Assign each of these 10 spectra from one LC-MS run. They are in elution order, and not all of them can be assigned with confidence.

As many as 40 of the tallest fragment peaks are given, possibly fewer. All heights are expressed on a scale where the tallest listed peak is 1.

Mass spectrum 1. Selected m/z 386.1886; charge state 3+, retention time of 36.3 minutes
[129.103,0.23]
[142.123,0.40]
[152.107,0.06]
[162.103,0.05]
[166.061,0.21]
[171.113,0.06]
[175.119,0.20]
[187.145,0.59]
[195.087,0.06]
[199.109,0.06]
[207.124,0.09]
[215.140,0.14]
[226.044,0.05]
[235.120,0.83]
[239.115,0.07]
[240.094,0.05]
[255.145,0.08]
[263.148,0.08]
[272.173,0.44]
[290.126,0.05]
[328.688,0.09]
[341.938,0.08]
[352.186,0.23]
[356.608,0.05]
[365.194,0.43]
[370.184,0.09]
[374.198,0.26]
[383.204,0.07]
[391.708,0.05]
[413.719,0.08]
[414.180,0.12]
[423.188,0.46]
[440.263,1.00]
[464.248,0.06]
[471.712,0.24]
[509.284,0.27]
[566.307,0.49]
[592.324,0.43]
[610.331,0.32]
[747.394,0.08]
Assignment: ITPHTS(+79.97)PAPR (very likely) or ITPHT(+79.97)SPAPR (long shot)
Mods: phosphorylation on S6
Theoretical neutral mass: 1155.5438 Da
Error: +0.2 ppm
Intensity explained: 61%
Bonds covered: 5 of 9
Protein match: PAN2-PAN3 deadenylation complex subunit PAN3 (PAN3, Q58A45)
Location: 349-358
Ion assignments for the first candidate:
* 171.113 = internal TP-CO
* 175.119 = y1+
* 187.145 = a2+
* 199.109 = internal TP
* 207.124 = internal PH-CO
* 215.140 = b2+
* 235.120 = internal PH
* 239.115 = internal HT
* 255.145 = y2-NH3+
* 272.173 = y2+
* 374.198 = y7-H3PO4++
* 414.180 = y7-H2O++
* 423.188 = y7++
* 440.263 = y4+
* 471.712 = y8++
* 509.284 = y5-H3PO4+
* 610.331 = y6-H3PO4+
* 747.394 = y7-H3PO4+

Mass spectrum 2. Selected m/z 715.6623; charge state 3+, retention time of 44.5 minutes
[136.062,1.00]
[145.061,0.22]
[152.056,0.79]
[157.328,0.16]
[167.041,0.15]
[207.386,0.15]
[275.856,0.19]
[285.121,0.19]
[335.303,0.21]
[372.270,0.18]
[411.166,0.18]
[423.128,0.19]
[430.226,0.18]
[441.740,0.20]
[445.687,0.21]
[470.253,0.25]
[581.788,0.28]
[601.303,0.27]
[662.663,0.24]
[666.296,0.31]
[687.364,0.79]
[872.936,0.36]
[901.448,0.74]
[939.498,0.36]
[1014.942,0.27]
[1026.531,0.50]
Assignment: SGTGSGGST(+79.97)PHISGPGPGRPSSK (toss-up) or SGTGSGGS(+79.97)TPHISGPGPGRPSSK (long shot) or SGTGS(+79.97)GGSTPHISGPGPGRPSSK (long shot)
Protein match: BCL11 transcription factor A (BCL11A, Q9H165)
Location: 714-736
Ion assignments for the first candidate:
* 145.061 = b2+
* 285.121 = b4-H2O+
* 423.128 = internal GST(+79.97)P
* 441.740 = y9++
* 470.253 = y10++
* 687.364 = y14++
* 872.936 = y19-H3PO4++
* 901.448 = y20-H3PO4++
* 939.498 = y10+
* 1026.531 = y11+

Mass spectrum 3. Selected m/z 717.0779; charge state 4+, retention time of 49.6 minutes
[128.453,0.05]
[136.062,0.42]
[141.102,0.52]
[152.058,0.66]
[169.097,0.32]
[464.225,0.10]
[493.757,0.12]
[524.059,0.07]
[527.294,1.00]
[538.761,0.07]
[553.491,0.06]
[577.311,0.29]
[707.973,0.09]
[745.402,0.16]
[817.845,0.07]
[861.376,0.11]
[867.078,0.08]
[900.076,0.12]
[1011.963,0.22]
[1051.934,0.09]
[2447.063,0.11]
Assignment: APPQTHLPSGASSGTGSASATHGGGS(+79.97)PPGTR (toss-up) or APPQTHLPSGASSGTGSASAT(+79.97)HGGGSPPGTR (long shot)
Ion assignments for the first candidate:
* 141.102 = a2+
* 169.097 = b2+
* 464.225 = internal PQTH
* 493.757 = b10++
* 527.294 = y5+
* 538.761 = y12-H3PO4++
* 577.311 = internal PQTHL
* 745.402 = b7+
* 817.845 = y18++
* 861.376 = y19++
* 1011.963 = y24-H3PO4++
* 1051.934 = y24-H2O++

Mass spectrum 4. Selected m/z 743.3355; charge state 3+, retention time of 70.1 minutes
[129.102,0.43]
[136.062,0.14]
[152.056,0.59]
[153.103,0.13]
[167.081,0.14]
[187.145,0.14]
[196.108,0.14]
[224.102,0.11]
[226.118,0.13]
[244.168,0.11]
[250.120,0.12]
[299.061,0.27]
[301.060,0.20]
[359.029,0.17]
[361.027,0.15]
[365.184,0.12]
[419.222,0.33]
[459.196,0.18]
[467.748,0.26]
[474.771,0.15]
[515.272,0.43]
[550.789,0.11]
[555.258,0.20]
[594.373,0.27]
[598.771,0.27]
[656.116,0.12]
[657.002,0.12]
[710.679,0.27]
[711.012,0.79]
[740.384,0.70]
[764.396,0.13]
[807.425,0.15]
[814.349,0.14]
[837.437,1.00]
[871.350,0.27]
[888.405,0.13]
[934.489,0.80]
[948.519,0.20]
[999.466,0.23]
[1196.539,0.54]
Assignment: (+42.01)-MERPEEGKQS(+79.97)PPPQPWGR (very likely)
Mods: acetylation on the N-terminus and phosphorylation on S10
Theoretical neutral mass: 2226.9882 Da
Error: -1.6 ppm
Intensity explained: 45%
Bonds covered: 4 of 17
Protein match: E3 ubiquitin-protein ligase CHFR (CHFR, Q96EP1)
Location: 1-18
Ion assignments:
* 226.118 = internal PQ
* 419.222 = y7++
* 467.748 = y8++
* 515.272 = y4+
* 555.258 = b9-H2O++
* 598.771 = b10-H3PO4++
* 710.679 = prec-H3PO4+++
* 740.384 = y6+
* 837.437 = y7+
* 934.489 = y8+
* 1196.539 = b10-H3PO4+

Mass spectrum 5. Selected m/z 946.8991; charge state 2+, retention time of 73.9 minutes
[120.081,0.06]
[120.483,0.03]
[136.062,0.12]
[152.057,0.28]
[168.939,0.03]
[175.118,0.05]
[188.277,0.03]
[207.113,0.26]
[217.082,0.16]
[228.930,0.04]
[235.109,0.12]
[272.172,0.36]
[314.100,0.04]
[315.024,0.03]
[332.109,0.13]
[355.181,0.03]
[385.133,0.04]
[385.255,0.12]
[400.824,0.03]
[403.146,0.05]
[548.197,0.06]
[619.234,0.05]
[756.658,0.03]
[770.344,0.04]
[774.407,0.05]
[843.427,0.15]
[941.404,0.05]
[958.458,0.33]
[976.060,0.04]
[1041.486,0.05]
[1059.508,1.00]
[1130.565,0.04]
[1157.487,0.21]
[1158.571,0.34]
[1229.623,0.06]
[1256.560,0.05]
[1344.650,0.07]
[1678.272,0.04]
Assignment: SFSEDAVTDS(+79.97)SGSGTLPR (very likely) or SFSEDAVTDSSGS(+79.97)GTLPR (long shot)
Mods: phosphorylation on S10
Theoretical neutral mass: 1891.7837 Da
Error: -0.0 ppm
Intensity explained: 81%
Bonds covered: 8 of 17
Protein match: Inverted formin-2 (INF2, Q27J81)
Location: 1192-1209
Ion assignments for the first candidate:
* 120.081 = Imm-F
* 175.118 = y1+
* 207.113 = a2+
* 217.082 = internal SE
* 235.109 = b2+
* 272.172 = y2+
* 314.100 = internal SED-H2O
* 332.109 = internal SED
* 385.255 = y3+
* 403.146 = internal SEDA
* 548.197 = b5-H2O+
* 619.234 = b6-H2O+
* 774.407 = y8+
* 843.427 = y9-H3PO4+
* 941.404 = y9+
* 958.458 = y10-H3PO4+
* 1059.508 = y11-H3PO4+
* 1157.487 = y11+
* 1158.571 = y12-H3PO4+
* 1229.623 = y13-H3PO4+
* 1256.560 = y12+
* 1344.650 = y14-H3PO4+

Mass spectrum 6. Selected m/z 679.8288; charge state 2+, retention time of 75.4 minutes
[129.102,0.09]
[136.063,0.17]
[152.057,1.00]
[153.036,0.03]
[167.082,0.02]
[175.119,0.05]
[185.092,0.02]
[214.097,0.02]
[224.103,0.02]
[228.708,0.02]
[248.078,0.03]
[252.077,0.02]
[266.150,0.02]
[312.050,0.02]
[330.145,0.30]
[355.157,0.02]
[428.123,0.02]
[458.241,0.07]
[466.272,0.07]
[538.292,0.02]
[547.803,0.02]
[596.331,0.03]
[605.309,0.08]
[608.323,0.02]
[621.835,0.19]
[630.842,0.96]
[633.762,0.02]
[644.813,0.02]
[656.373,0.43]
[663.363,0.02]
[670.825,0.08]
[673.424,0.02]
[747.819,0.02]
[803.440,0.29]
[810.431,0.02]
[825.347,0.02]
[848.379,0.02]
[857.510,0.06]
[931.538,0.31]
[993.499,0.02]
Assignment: S(+79.97)PYKFPSSPLR (near certain)
Mods: phosphorylation on S1
Theoretical neutral mass: 1357.6432 Da
Error: -0.1 ppm
Intensity explained: 59%
Bonds covered: 6 of 10
Protein match: Retinoblastoma-associated protein (RB1, P06400)
Location: 788-798
Ion assignments:
* 167.082 = b2-H3PO4+
* 175.119 = y1+
* 185.092 = internal PS
* 330.145 = b3-H3PO4+
* 428.123 = b3+
* 458.241 = b4-H3PO4+
* 466.272 = y8++
* 547.803 = y9++
* 596.331 = y10++
* 605.309 = b5-H3PO4+
* 630.842 = prec-H3PO4++
* 656.373 = y6+
* 670.825 = prec-H2O++
* 803.440 = y7+
* 931.538 = y8+

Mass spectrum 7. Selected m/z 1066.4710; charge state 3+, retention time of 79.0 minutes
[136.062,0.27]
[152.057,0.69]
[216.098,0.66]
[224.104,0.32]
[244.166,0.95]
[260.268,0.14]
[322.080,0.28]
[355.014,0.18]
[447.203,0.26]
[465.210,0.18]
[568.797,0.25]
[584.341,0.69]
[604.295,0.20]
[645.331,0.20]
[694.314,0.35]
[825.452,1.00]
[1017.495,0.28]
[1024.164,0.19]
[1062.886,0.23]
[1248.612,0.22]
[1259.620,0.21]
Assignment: TNLTSQSSTTNLPGS(+79.97)PGSPGSPGS(+79.97)PGSPGSVPK (long shot) or TNLTSQSSTTNLPGS(+79.97)PGSPGS(+79.97)PGSPGSPGSVPK (long shot) or TNLTSQSSTTNLPGSPGS(+79.97)PGSPGS(+79.97)PGSPGSVPK (long shot) or TNLTSQSSTTNLPGSPGS(+79.97)PGS(+79.97)PGSPGSPGSVPK (long shot)
Ion assignments for the first candidate:
* 216.098 = b2+
* 244.166 = y2+
* 322.080 = internal PGS(+79.97)
* 584.341 = y6+
* 645.331 = b6+
* 694.314 = y15++
* 825.452 = y9+
* 1248.612 = b12+

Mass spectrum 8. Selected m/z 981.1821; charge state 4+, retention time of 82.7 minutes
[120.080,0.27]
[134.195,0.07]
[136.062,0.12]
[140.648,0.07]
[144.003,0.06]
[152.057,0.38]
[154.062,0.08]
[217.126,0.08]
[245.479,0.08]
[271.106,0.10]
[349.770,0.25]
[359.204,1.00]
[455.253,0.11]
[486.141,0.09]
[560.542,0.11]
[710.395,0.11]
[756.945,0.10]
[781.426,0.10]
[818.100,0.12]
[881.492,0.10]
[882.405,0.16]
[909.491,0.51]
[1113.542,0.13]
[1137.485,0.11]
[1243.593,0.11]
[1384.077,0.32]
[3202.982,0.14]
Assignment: GRPASLAGAQFGGSGLEDRPSSGSWGSGDQS(+79.97)SSSFDPSR (long shot) or GRPASLAGAQFGGSGLEDRPSSGSWGS(+79.97)GDQSSSSFDPSR (long shot)
Ion assignments for the first candidate:
* 120.080 = Imm-F
* 359.204 = y3+
* 455.253 = b10++
* 710.395 = b8+
* 781.426 = b9+
* 881.492 = a10+
* 882.405 = y8+
* 909.491 = b10+
* 1113.542 = b24-NH3++
* 1243.593 = b26++

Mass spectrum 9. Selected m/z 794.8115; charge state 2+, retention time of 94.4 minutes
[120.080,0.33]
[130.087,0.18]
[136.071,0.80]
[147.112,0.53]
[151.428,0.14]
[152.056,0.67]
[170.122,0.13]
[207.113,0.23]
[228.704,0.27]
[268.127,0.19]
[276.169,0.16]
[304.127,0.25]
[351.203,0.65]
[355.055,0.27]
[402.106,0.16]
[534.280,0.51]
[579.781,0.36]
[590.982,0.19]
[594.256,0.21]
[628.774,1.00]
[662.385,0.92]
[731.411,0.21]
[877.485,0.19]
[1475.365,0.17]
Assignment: AYS(+79.97)PTC(+57.02)S(+79.97)PTLGFK (near certain)
Mods: phosphorylation on S3, carbamidomethylation on C6 and phosphorylation on S7
Theoretical neutral mass: 1587.6082 Da
Error: +0.2 ppm
Intensity explained: 55%
Bonds covered: 4 of 12
Protein match: Transcription factor Gibbin (AHDC1, Q5TGY3)
Location: 1397-1409
Ion assignments:
* 120.080 = Imm-F
* 130.087 = y1-NH3+
* 147.112 = y1+
* 207.113 = a2+
* 276.169 = y2-H2O+
* 304.127 = b3-H3PO4+
* 351.203 = y3+
* 402.106 = b3+
* 594.256 = y10++
* 628.774 = y11-H3PO4++
* 662.385 = y6+
* 731.411 = y7-H3PO4+

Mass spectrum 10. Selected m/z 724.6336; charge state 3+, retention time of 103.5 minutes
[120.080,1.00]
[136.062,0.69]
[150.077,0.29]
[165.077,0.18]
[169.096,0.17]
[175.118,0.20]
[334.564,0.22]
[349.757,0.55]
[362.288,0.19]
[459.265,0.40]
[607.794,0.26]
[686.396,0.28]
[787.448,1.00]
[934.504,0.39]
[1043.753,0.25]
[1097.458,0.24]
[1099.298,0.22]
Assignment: KDSDTES(+79.97)S(+79.97)DLFTNLNLGR (long shot) or KDS(+79.97)DTESS(+79.97)DLFTNLNLGR (long shot) or KDS(+79.97)DTES(+79.97)SDLFTNLNLGR (long shot) or KDSDT(+79.97)ESS(+79.97)DLFTNLNLGR (long shot)
Ion assignments for the first candidate:
* 120.080 = Imm-F
* 175.118 = y1+
* 459.265 = y4+
* 686.396 = y6+
* 787.448 = y7+
* 934.504 = y8+

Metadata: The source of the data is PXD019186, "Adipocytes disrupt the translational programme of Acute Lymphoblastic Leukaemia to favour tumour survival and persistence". Organism(s): Homo sapiens. The study asks how bone marrow adipocytes change the signalling of acute lymphoblastic leukaemia cells. Nalm-6 cells were co-cultured with 3T3-L1 adipocytes or pre-adipocytes for 24 or 72 h, then profiled by label-free phosphoproteomics. There were two biological replicates per condition, each injected twice. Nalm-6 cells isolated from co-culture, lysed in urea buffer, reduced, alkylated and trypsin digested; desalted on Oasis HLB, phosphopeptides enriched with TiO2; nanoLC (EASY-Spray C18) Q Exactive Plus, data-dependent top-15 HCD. The sample: strain: Nalm-6; material: leukaemia cells isolated from co-culture; health: acute lymphoblastic leukaemia; medium: RPMI 1640 with 10% FBS; extract: phosphopeptides (TiO2 enrichment). Digestion protease: trypsin.